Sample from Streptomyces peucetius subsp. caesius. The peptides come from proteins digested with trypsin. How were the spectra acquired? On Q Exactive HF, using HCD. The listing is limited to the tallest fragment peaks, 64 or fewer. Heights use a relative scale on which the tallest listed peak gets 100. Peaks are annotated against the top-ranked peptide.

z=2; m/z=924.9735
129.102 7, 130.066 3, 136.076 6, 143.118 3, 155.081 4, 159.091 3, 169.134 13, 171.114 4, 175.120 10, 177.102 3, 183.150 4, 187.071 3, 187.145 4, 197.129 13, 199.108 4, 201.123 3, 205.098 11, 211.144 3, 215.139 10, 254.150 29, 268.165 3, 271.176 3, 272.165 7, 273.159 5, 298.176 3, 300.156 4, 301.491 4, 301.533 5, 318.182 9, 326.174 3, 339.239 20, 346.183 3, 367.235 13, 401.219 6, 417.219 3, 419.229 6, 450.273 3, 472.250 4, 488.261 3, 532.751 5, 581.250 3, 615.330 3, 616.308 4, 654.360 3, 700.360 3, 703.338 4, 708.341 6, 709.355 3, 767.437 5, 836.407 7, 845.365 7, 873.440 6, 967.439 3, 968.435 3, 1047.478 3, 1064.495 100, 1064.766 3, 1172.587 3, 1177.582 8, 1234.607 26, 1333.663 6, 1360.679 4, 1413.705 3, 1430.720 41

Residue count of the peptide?
Its length is 19 residues.

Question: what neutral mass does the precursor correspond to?
Subtract 1.00728 from the m/z and multiply the result by 2: 1847.932 Da.

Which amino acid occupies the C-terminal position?
Arginine [R].

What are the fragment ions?
y1 +R 175.120, y3 +GN 346.183, y4 +A 417.219, y5 +A 488.261, y7 +GY 708.341, y9 +GA 836.407, y10 +M 967.439, y11 +P 1064.495, y11++ 532.751, y12 +L 1177.582, y13 +G 1234.607, y14 +V 1333.663, y15 +P 1430.720, b2 +FG 205.098, b3 +L 318.182, b4 +T 419.229, y11-NH3 1047.478, y15-NH3 1413.705, b4-H2O 401.219, b7-H2O 654.360, b8-H2O 767.437, a2 177.102, int GL-CO 143.118, int PV-CO 169.134, int GL 171.114, int LP-CO 183.150, int LT-CO 187.145, int PV 197.129, int TP 199.108, int LP 211.144, int LT 215.139, int PVG 254.150, int GLP 268.165, int TPV 298.176, int PVGL 367.235, immonium Y 136.076, y10 13C 968.435

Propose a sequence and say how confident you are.
FGLTPVGLPMGAGYAAGNR
Match probability: 0.99

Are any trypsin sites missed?
No missed sites.

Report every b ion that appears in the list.
b2, b3 and b4.